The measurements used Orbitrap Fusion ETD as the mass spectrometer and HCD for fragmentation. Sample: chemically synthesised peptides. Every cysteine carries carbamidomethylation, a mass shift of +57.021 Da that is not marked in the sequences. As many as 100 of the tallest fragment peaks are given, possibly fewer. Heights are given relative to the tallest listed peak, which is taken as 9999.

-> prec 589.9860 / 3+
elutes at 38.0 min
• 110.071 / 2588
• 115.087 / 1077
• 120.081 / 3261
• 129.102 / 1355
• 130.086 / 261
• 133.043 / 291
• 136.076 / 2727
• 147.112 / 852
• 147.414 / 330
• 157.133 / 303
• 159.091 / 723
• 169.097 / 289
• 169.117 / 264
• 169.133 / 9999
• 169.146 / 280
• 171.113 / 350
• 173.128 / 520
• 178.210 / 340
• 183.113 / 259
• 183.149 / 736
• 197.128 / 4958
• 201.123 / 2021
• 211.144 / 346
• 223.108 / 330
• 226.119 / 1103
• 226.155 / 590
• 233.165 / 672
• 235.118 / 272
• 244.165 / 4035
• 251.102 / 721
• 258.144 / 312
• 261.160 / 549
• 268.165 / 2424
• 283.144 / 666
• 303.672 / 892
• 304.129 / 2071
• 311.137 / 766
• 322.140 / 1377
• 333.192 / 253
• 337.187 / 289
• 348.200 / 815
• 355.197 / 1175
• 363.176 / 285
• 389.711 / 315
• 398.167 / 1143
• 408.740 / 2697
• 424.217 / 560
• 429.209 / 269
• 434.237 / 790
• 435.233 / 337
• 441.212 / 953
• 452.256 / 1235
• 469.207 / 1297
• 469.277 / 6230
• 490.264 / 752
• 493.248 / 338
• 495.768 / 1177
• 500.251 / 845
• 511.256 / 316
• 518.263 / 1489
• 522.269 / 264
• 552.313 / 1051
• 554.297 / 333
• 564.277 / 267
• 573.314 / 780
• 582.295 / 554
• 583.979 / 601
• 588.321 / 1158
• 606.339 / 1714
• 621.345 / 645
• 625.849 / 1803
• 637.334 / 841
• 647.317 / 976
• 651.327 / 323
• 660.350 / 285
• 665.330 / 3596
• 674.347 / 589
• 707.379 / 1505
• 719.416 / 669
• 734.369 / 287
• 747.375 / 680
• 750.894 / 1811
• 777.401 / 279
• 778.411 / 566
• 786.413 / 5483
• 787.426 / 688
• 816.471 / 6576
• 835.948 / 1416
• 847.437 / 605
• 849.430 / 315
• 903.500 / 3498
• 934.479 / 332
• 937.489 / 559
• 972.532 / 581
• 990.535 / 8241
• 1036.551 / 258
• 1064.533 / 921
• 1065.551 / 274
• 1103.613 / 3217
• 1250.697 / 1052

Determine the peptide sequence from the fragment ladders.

In neutral form, the 3+ precursor at m/z 589.9860 has a mass of 1766.936 Da.

y ions read from the C-terminal end; the starting point is water plus a proton (19.018):
y1 147.112: +128.094 = K
y2 244.165: +97.053 = P
y4 469.277: +225.112 = a gap that may be P + Q (this step gives no order)
y5 606.339: +137.062 = H
y6 719.416: +113.077 = L/I
y7 816.471: +97.055 = P
y8 903.500: +87.029 = S
y9 990.535: +87.035 = S
y10 1103.613: +113.078 = L/I
y11 1250.697: +147.084 = F
Between the last y ion and the whole peptide (MH+): 517.25 = an unread stretch

b ladder as read from the N-terminus, with a proton (1.007) as the base:
b2 197.128: +196.121 = a gap that may be P + V (this step gives no order)
b3 268.165: +71.037 = A
b4 355.197: +87.032 = S
b5 518.263: +163.066 = Y
b6 665.330: +147.067 = F
b7 778.411: +113.081 = L/I

What the steps support is [196.121 Da]ASYFLSSPLH[225.112 Da]PK; they leave the rest open. Mass does not tell L from I, so L stands for either.

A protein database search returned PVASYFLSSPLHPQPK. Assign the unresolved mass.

Gap 196.121 -> PV (196.121)
Gap 225.112 -> PQ (225.111)
Calculated mass 1766.936 Da; observed 1766.936 Da.

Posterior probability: 99%
What each peak is:
147.112 → y1
244.165 → y2
469.277 → y4
606.339 → y5
303.672 → y5++
719.416 → y6
816.471 → y7
408.740 → y7++
903.500 → y8
452.256 → y8++
990.535 → y9
495.768 → y9++
1103.613 → y10
552.313 → y10++
1250.697 → y11
625.849 → y11++
707.379 → y12++
750.894 → y13++
786.413 → y14++
835.948 → y15++
197.128 → b2
268.165 → b3
355.197 → b4
518.263 → b5
665.330 → b6
778.411 → b7
129.102 → y1-H2O
130.086 → y1-NH3
226.155 → y2-H2O
972.532 → y9-H2O
777.401 → y14-H2O++
337.187 → b4-H2O
500.251 → b5-H2O
647.317 → b6-H2O
847.437 → b8-H2O
169.133 → a2
490.264 → a5
637.334 → a6
583.979 → precursor-H2O+++
171.113 → internal VA
173.128 → internal LS-CO
183.113 → internal LS-H2O
183.149 → internal PL-CO
201.123 → internal LS
211.144 → internal PL
223.108 → internal SY-CO
226.119 → internal PQ
233.165 → internal FL-CO
235.118 → internal HP
251.102 → internal SY
258.144 → internal VAS
261.160 → internal FL
283.144 → internal YF-CO
304.129 → internal ASY-H2O
311.137 → internal YF
322.140 → internal ASY
348.200 → internal PLH
363.176 → internal HPQ
398.167 → internal SYF
424.217 → internal YFL
435.233 → internal SPLH
469.207 → internal ASYF
511.256 → internal SYFL
573.314 → internal PLHPQ
110.071 → imm H
120.081 → imm F
136.076 → imm Y